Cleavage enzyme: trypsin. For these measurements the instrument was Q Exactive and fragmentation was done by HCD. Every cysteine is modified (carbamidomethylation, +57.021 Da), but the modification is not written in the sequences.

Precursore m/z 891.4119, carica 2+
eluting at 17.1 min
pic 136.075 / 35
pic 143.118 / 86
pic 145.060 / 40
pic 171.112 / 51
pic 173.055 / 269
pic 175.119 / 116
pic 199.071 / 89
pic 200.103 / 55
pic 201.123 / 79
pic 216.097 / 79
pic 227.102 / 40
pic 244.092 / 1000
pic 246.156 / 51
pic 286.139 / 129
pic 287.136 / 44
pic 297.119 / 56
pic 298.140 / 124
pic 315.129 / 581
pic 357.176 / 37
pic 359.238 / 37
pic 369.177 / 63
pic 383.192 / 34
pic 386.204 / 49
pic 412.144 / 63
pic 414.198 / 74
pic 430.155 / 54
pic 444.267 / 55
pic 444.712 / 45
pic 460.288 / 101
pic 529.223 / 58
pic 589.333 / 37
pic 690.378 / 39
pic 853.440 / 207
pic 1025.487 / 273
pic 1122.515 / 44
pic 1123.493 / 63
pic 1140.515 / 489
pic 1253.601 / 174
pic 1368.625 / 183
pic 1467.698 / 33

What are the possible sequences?
DGAAVDIDGDYTETLAR [99%]

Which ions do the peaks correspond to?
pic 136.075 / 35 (imm(Y))
pic 143.118 / 86 (int. AV-CO)
pic 145.060 / 40 (a2+)
pic 171.112 / 51 (int. AV)
pic 173.055 / 269 (b2+)
pic 175.119 / 116 (y1+)
pic 199.071 / 89 (unassigned)
pic 200.103 / 55 (int. GAA)
pic 201.123 / 79 (unassigned)
pic 216.097 / 79 (a3+)
pic 227.102 / 40 (unassigned)
pic 244.092 / 1000 (b3+)
pic 246.156 / 51 (y2+)
pic 286.139 / 129 (int. AVD)
pic 287.136 / 44 (a4+)
pic 297.119 / 56 (b4-H2O+)
pic 298.140 / 124 (unassigned)
pic 315.129 / 581 (b4+)
pic 357.176 / 37 (int. AAVD)
pic 359.238 / 37 (y3+)
pic 369.177 / 63 (unassigned)
pic 383.192 / 34 (unassigned)
pic 386.204 / 49 (a5+)
pic 412.144 / 63 (unassigned)
pic 414.198 / 74 (b5+)
pic 430.155 / 54 (unassigned)
pic 444.267 / 55 (unassigned)
pic 444.712 / 45 (unassigned)
pic 460.288 / 101 (y4+)
pic 529.223 / 58 (b6+)
pic 589.333 / 37 (y5+)
pic 690.378 / 39 (y6+)
pic 853.440 / 207 (y7+)
pic 1025.487 / 273 (y9+)
pic 1122.515 / 44 (y10-H2O+)
pic 1123.493 / 63 (y10-NH3+)
pic 1140.515 / 489 (y10+)
pic 1253.601 / 174 (y11+)
pic 1368.625 / 183 (y12+)
pic 1467.698 / 33 (y13+)